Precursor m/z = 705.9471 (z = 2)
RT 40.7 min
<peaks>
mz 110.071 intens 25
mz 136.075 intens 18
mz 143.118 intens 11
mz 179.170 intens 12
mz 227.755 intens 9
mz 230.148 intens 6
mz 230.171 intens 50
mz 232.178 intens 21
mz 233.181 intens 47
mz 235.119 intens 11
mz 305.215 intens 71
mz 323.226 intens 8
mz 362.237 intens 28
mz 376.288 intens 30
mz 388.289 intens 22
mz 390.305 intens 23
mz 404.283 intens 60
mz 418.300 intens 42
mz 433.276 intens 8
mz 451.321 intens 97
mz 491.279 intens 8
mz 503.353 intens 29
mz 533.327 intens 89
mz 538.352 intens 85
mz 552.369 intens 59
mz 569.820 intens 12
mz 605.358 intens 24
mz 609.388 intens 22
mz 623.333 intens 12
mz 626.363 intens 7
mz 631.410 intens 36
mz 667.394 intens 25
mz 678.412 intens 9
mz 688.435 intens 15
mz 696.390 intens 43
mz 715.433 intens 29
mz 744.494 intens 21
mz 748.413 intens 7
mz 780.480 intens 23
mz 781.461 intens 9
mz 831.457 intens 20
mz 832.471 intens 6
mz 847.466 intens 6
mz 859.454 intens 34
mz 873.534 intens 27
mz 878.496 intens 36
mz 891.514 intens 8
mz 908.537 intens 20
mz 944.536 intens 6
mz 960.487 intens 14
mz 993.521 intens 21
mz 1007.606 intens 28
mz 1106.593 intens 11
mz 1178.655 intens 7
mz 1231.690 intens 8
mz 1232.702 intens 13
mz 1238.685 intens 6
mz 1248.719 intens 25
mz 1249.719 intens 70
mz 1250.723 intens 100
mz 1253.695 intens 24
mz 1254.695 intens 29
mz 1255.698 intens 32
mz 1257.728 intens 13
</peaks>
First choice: [+304.2071]-VVQLESK[+304.2071] - 0.99
Modified residues: a TMTpro tag on the N-terminus and a TMTpro tag on K7; Theoretical neutral mass: 1409.8739 Da; Intensity explained: 32%; Bonds covered: 6 of 6; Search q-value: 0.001; Protein: Envoplakin (EVPL, Q92817); Location: 1000-1006; Residues the ladder does not order: none
Fragment assignments:
305.215 → cleaved tag
376.288 → a1
404.283 → b1
451.321 → y1
503.353 → b2
538.352 → y2
631.410 → b3
667.394 → y3
744.494 → b4
780.480 → y4
873.534 → b5
891.514 → y5-NH3
908.537 → y5
1007.606 → y6

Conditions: Organism: Homo sapiens. Sample conditions: material: cells. Digestion protease: trypsin. Acquired with HCD fragmentation.